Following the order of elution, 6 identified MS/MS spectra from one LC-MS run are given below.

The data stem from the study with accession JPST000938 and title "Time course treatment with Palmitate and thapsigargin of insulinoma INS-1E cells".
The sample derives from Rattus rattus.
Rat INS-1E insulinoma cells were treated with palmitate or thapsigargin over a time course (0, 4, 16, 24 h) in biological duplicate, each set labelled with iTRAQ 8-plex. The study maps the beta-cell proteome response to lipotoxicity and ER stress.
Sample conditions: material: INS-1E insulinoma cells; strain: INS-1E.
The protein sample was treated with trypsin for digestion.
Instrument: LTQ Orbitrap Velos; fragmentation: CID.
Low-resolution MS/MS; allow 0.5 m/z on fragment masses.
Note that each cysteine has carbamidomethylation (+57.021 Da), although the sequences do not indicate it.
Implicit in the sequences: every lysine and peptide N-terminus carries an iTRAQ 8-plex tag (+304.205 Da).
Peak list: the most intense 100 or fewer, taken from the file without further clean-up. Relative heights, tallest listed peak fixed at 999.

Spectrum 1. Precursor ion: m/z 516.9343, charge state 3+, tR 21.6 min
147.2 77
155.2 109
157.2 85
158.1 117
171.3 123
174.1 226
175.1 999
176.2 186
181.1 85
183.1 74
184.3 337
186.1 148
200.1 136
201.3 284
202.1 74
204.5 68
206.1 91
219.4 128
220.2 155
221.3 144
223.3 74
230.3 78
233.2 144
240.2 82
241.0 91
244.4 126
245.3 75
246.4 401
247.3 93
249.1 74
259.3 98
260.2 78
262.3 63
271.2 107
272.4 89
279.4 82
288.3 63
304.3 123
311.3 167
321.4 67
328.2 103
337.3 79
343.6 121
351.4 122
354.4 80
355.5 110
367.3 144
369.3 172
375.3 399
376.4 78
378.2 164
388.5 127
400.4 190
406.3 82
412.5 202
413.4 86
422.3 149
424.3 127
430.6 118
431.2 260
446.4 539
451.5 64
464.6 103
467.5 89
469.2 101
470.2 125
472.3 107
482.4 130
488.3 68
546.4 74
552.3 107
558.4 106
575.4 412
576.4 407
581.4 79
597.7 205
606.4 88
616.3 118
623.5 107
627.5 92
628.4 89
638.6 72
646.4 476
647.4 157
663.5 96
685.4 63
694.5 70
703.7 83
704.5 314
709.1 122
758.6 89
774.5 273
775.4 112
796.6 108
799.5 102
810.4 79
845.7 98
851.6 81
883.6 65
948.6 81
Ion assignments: y1+ (175.1), y2+ (246.4), y3+ (375.3), y4+ (446.4), y5+ (575.4), y5++ (288.3), y6+ (646.4), y7+ (774.5), b4+ (704.5), y1-H2O+ (157.2), y5-NH3+ or b3-H2O+ (558.4), y6+ isotope (647.4)
Best candidate: AEAQAQAEAEAR
Match confidence: almost certain
Chemical formula: C56[13C]7H105N20[15N]O24 | Share of listed intensity explained: 29% | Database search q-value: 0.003 | Order not shown by the fragments: A1-Q4

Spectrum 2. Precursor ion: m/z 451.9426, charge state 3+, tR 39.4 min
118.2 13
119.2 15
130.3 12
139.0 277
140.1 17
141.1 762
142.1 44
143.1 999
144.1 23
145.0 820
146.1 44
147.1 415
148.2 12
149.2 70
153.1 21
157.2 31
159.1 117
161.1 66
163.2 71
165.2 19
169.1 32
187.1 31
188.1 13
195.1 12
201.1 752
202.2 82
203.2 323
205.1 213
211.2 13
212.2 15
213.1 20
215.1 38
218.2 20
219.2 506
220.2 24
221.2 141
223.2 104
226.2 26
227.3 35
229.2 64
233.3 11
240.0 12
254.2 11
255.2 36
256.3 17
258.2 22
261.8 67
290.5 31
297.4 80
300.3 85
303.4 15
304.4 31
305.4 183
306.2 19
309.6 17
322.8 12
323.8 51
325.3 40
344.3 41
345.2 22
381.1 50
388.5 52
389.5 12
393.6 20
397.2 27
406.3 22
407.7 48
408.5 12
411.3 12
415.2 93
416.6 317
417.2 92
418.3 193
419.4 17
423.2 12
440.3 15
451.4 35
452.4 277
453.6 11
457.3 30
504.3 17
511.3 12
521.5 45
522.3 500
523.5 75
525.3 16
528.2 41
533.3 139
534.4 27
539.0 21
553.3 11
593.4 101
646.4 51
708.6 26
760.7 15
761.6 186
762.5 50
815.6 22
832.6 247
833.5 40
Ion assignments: y2+ (522.3), y3+ (593.4), b1+ (418.3), b2+ (533.3), b3+ (646.4), b5+ (832.6), b5++ (416.6), b1+ isotope (419.4), y2+ isotope (523.5), b2+ isotope (534.4), b5+ isotope (833.5)
Best candidate: LDLDAAK
Match confidence: highly likely
Chemical formula: C46[13C]14H104N14[15N]2O18 | Share of listed intensity explained: 17% | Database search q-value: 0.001 | Order not shown by the fragments: A6-K7

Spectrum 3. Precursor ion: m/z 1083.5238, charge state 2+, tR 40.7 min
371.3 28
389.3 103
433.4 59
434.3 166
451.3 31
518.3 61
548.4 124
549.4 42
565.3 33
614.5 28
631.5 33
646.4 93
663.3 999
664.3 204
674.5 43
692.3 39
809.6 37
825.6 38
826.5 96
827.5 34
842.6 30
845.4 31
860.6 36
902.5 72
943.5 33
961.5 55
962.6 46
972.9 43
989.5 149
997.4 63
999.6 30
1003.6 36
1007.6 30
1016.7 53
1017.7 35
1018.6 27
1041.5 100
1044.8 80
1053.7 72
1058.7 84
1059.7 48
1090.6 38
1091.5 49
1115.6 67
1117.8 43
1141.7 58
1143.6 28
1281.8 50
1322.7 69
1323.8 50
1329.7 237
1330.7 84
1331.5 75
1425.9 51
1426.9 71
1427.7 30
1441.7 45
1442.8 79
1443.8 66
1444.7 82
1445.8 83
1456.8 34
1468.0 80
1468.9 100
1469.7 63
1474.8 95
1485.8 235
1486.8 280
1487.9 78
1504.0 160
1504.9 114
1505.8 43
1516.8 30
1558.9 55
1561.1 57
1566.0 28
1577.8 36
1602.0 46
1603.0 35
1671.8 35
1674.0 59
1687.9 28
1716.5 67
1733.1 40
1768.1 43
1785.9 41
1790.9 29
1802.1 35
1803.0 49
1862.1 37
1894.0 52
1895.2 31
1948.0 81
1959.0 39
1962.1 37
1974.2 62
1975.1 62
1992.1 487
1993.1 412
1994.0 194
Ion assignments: y3+ (389.3), y5+ (692.3), b1+ (434.3), b2+ (548.4), b3+ (663.3), b4+ (826.5), b5+ (989.5), b6+ (1090.6), b10+ (1474.8), b14+ (1992.1), y3-H2O+ (371.3), y5-H2O+ (674.5), y7-H2O+ (860.6), y9-H2O+ (1058.7), y11-H2O+ (1322.7), y12-H2O+ (1485.8), y12-NH3+ (1486.8), b3-NH3+ (646.4), b10-H2O+ (1456.8), b2+ isotope (549.4), b3+ isotope (664.3), b4+ isotope (827.5), y12-NH3+ isotope (1487.9), b14+ isotope (1993.1)
Best candidate: ENDYYTPTGEFRVDR
Match confidence: almost certain
Chemical formula: C88[13C]7H140N25[15N]O32 | Share of listed intensity explained: 48% | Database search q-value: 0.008 | Order not shown by the fragments: P7-E10, F11-R12, V13-D14

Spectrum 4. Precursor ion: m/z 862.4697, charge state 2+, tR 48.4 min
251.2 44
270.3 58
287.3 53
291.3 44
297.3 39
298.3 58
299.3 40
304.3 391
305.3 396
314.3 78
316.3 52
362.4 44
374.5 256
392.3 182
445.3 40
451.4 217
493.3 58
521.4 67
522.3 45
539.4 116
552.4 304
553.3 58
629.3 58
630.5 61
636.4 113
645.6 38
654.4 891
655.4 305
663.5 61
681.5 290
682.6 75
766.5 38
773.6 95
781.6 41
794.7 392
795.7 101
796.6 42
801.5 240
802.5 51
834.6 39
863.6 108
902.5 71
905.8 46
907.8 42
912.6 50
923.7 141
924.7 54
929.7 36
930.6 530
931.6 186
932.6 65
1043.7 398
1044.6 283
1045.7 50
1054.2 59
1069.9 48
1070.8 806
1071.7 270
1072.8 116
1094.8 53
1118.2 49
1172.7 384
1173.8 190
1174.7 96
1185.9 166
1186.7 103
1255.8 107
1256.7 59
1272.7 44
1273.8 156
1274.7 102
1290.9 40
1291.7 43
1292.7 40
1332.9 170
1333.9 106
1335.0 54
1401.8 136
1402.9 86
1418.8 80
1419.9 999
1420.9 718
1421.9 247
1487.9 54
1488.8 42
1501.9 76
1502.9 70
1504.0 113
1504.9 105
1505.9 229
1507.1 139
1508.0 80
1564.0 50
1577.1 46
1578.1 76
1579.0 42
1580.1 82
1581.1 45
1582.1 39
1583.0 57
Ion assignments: y1+ (451.4), y2+ (552.4), y3+ (681.5), y4+ (794.7), y5+ (923.7), y6+ (1070.8), y7+ (1185.9), y8+ (1332.9), b1+ (392.3), b2+ (539.4), b3+ (654.4), b4+ (801.5), b5+ (930.6), b6+ (1043.7), b7+ (1172.7), b8+ (1273.8), y3-H2O+ (663.5), b2-H2O+ (521.4), b3-H2O+ (636.4), b5-H2O+ (912.6), b8-H2O+ (1255.8), a5+ (902.5), y2+ isotope (553.3), b3+ isotope (655.4), y3+ isotope (682.6), y4+ isotope (795.7), b4+ isotope (802.5), y5+ isotope (924.7), b5+ isotope (931.6), b6+ isotope (1044.6), y6+ isotope (1071.7), b7+ isotope (1173.8), y7+ isotope (1186.7), b8-H2O+ isotope (1256.7), b8+ isotope (1274.7), y8+ isotope (1333.9)
Best candidate: SFDFEIETK
Match confidence: almost certain
Chemical formula: C65[13C]14H122N16[15N]2O24 | Share of listed intensity explained: 54% | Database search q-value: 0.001 | Order not shown by the fragments: none

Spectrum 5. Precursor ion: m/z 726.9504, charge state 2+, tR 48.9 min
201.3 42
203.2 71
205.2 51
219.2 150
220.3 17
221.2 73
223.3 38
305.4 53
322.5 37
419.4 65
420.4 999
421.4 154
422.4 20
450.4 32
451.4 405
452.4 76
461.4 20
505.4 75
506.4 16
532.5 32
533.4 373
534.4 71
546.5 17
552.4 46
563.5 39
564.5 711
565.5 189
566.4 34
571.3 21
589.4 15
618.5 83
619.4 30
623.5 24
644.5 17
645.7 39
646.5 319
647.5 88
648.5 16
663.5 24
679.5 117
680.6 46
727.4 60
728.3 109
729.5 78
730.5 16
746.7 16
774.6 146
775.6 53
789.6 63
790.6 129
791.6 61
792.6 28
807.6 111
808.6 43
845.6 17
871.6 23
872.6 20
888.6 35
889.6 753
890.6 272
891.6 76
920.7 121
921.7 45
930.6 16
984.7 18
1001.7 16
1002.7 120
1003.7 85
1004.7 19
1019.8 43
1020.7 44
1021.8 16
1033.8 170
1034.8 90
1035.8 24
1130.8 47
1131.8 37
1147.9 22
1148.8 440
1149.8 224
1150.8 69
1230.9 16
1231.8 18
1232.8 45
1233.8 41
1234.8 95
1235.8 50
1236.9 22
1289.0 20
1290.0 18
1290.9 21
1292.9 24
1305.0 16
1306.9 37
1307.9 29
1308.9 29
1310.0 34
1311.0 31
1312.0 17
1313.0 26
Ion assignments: y1+ (451.4), y2+ (564.5), y3+ (679.5), y4+ (807.6), y5+ (920.7), y6+ (1033.8), b1+ (420.4), b2+ (533.4), b3+ (646.5), b4+ (774.6), b5+ (889.6), b6+ (1002.7), y4-H2O+ (789.6), y4-NH3+ (790.6), b5-H2O+ (871.6), b6-H2O+ (984.7), a2+ (505.4), a3+ (618.5), b1+ isotope (421.4), y1+ isotope (452.4), b2+ isotope (534.4), y2+ isotope (565.5), b3+ isotope (647.5), y3+ isotope (680.6), b4+ isotope (775.6), y4-NH3+ isotope (791.6), y4+ isotope (808.6), b5+ isotope (890.6), y5+ isotope (921.7), b6+ isotope (1003.7), y6+ isotope (1034.8)
Best candidate: DLLQDLK
Match confidence: almost certain
Chemical formula: C51[13C]14H113N15[15N]2O19 | Share of listed intensity explained: 66% | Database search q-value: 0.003 | Order not shown by the fragments: none

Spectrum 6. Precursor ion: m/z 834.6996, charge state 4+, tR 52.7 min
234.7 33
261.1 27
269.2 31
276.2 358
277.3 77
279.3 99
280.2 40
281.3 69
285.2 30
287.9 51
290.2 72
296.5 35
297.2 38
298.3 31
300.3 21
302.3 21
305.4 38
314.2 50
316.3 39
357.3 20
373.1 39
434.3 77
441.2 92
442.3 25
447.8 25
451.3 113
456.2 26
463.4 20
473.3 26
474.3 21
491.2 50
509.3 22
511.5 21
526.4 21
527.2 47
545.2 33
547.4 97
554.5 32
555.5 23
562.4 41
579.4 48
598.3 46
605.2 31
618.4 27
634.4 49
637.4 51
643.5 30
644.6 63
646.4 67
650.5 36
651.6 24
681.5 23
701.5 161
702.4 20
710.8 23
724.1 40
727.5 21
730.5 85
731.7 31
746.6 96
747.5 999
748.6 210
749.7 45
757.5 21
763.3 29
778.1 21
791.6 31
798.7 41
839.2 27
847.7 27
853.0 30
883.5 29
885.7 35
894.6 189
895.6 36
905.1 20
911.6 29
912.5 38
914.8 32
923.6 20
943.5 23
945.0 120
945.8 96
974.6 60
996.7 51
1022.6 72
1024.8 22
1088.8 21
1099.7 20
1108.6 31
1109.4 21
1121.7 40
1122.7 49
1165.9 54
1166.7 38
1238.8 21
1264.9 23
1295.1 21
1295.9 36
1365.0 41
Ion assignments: y1+ (451.3), y2+ (579.4), y3+ (650.5), y4+ (747.5), y5+ (894.6), y7+ (1122.7), b3+ (644.6), b13++ (945.0), y4-NH3+ (730.5), y4-NH3+ isotope (731.7), y4+ isotope (748.6), y5+ isotope (895.6)
Best candidate: LLIEM[+15.9949]EQRLEQGQPIDDLM[+15.9949]PAQK
Match confidence: almost certain
Chemical formula: C130[13C]14H243N37[15N]2O46S2 | Share of listed intensity explained: 34% | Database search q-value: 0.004 | Order not shown by the fragments: L1-I3, E4-Q13, P14-D16, D17-L18